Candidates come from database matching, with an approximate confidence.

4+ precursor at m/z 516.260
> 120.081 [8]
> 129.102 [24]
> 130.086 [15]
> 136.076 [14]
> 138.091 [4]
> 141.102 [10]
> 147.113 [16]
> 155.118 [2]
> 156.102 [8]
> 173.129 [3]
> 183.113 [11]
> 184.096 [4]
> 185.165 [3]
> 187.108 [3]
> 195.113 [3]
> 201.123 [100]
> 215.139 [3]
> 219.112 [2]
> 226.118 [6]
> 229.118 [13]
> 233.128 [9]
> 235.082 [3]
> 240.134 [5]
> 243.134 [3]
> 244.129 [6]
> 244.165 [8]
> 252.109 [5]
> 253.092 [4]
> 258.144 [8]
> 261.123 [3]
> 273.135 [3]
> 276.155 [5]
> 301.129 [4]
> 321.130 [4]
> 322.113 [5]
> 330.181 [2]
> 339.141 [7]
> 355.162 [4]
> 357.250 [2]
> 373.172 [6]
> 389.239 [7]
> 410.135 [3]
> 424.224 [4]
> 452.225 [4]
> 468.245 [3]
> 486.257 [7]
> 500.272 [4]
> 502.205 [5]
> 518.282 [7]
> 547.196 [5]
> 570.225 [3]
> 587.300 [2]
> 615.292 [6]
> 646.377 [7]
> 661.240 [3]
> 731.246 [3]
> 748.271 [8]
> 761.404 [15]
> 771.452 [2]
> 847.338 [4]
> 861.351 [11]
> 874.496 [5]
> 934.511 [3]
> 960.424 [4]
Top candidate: DLLSNHYMDVIDKEIEK
Estimated confidence: 99%
Mods: none | Formula: C90H144N22O31S | Monoisotopic mass: 2061.0089 Da | Explained intensity: 65% | Bonds covered: 8 of 16 | Protein match: Cytoplasmic filament protein A (cfpA, Q73PF7) | Residues: 234-250 | Taxon: Treponema denticola | Observed mass: 2061.011 Da | Residues the ladder does not order: D1-L2, L3-V10
Ion assignments:
147.113 → y1
276.155 → y2
389.239 → y3
518.282 → y4
646.377 → y5
761.404 → y6
874.496 → y7
229.118 → b2
129.102 → y1-H2O
130.086 → y1-NH3
258.144 → y2-H2O
500.272 → y4-H2O
201.123 → a2
215.139 → int EI-CO
243.134 → int EI
244.129 → int DK
252.109 → int NH
273.135 → int HY-CO
301.129 → int HY
321.130 → int SNH-H2O
339.141 → int SNH
355.162 → int DKE-H2O
373.172 → int DKE
410.135 → int YMD
452.225 → int LSNH
486.257 → int IDKE
502.205 → int SNHY
547.196 → int HYMD
136.076 → immonium Y

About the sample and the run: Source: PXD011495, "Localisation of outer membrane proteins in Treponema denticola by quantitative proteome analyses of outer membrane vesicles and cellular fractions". The biological source of the sample is Treponema denticola ATCC 35405. Conditions of this sample: strain: ATCC 35405. Enzyme used for proteolysis: trypsin. Instrument: Q Exactive.